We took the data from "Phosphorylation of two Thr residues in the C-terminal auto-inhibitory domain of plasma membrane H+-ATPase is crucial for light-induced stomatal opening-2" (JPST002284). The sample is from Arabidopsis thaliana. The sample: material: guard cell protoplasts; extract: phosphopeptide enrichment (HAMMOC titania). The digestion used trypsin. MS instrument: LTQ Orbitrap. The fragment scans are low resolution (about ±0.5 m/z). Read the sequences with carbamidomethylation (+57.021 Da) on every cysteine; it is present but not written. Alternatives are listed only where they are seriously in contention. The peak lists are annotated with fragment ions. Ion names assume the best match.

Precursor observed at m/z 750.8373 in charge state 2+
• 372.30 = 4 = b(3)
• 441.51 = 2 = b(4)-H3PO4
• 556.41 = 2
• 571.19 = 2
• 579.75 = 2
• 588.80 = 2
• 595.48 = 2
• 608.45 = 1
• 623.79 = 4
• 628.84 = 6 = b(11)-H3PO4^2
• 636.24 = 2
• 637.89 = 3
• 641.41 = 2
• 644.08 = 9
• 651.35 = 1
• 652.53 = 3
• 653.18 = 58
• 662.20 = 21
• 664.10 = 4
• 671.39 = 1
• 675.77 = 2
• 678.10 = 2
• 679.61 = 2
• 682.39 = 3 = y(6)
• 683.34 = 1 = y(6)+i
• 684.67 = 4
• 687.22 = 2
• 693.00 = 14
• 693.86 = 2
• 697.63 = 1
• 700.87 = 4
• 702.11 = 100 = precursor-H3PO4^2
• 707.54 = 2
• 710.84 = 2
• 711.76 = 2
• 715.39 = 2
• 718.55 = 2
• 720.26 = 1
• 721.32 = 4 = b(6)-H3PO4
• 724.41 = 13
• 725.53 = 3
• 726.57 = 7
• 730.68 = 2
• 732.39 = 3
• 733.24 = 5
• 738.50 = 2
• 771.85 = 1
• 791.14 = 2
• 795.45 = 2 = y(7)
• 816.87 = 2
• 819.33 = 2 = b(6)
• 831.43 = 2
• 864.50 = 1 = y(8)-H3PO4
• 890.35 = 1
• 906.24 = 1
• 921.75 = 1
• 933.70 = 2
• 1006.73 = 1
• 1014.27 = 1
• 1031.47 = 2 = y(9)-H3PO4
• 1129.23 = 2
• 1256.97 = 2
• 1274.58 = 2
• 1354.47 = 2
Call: SRKS(+79.97)S(+79.97)LSFMGIK
Confidence: likely, 70%
Also possible: S(+79.97)RKSS(+79.97)LSFMGIK (unlikely, 20%)
Measured neutral mass: 1499.660 Da